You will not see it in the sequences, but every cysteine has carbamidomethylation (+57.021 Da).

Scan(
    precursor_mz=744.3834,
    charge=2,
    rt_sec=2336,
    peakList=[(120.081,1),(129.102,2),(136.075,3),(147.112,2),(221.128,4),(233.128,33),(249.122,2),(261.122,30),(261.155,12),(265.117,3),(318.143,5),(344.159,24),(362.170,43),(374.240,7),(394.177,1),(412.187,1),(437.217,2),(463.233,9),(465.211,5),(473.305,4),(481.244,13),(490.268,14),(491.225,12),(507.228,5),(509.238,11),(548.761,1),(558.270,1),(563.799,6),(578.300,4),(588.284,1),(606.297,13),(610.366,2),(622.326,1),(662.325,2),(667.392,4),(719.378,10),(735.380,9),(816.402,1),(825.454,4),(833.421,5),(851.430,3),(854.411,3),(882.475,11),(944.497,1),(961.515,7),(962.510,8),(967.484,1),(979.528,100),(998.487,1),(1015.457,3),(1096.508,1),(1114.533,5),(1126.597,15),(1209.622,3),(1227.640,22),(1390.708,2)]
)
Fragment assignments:
ion	m/z
y1 +K	147.11
y2 +N	261.16
y3 +I	374.24
y4 +V	473.31
y5 +H	610.37
y6 +G	667.39
y8 +GT	825.45
y9 +G	882.48
y10 +P	979.53
y10++	490.27
y11 +F	1126.60
y11++	563.80
y12 +T	1227.64
y13 +Y	1390.71
b2 +PY	261.12
b3 +T	362.17
b4 +F	509.24
b10	1015.46
b11 +V	1114.53
y1-H2O	129.10
y10-H2O	961.52
y10-NH3	962.51
b3-H2O	344.16
b4-H2O	491.23
b5-H2O	588.28
b11-H2O	1096.51
b11-H2O++	548.76
b13-H2O++	662.33
a2	233.13
a4	481.24
precursor-H2O++	735.38
internal-TF-CO	221.13
internal-TF	249.12
internal-YT	265.12
internal-YTF-H2O	394.18
internal-YTF	412.19
internal-PGGTGH	507.23
imm. F	120.08
imm. Y	136.08
Sequence: PYTFPGGTGHVINK
Confidence: 99%
Not ruled out: none
Elemental formula: C69H102N18O19
Precursor error: -3.1 ppm
Protein: Polypeptide N-acetylgalactosaminyltransferase 13 (GALNT13, Q8IUC8)
Residues: 350-363

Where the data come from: Source organism: Homo sapiens. Fragmentation was carried out by HCD.